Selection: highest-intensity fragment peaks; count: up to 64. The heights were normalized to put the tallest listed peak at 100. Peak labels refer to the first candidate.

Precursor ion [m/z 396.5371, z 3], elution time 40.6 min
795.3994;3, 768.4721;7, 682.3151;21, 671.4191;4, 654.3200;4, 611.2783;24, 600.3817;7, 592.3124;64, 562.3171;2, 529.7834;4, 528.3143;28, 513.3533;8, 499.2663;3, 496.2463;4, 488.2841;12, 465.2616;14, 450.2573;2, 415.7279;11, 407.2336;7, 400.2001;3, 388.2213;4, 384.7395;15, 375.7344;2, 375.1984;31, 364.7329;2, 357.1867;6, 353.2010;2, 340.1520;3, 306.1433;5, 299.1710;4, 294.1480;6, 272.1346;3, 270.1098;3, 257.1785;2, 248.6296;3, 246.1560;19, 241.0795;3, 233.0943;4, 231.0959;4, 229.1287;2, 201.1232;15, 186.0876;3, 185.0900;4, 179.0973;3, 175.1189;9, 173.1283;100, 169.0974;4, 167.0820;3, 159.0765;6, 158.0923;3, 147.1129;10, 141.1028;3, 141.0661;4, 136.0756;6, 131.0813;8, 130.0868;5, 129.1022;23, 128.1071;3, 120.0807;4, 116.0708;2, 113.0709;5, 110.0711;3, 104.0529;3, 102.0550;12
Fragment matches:
175.12	y1
246.16	y2
375.20	y3
488.28	y4
415.73	y7++
465.26	y8++
529.78	y9++
158.09	y1-NH3
229.13	y2-NH3
357.19	y3-H2O
179.10	y3-H2O++
241.08	b2-H2O
340.15	b3-H2O
496.25	b4-H2O
248.63	b4-H2O++
611.28	b5-H2O
306.14	b5-H2O++
682.32	b6-H2O
795.40	b7-H2O
102.06	a1
231.10	a2
Potential peptides: {"EEVRDALEAR": 0.99}
Molecular formula: C48H82N16O19
Share of listed intensity explained: 33%
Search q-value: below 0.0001
Neutral mass: 1186.589 Da
Order not fixed by the main ion series: R4-A6
Probable co-eluting peptide: GTEMPASPIRK/3 at m/z 396.21, with y1 147.11, b2 159.08, y4 513.35, y5 600.38, y6 671.42, y7 768.47

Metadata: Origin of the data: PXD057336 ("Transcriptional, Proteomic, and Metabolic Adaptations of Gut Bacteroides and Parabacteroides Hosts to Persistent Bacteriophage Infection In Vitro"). The proteins had been digested by trypsin. Precursors were fragmented using HCD; instrument: Orbitrap Exploris 480.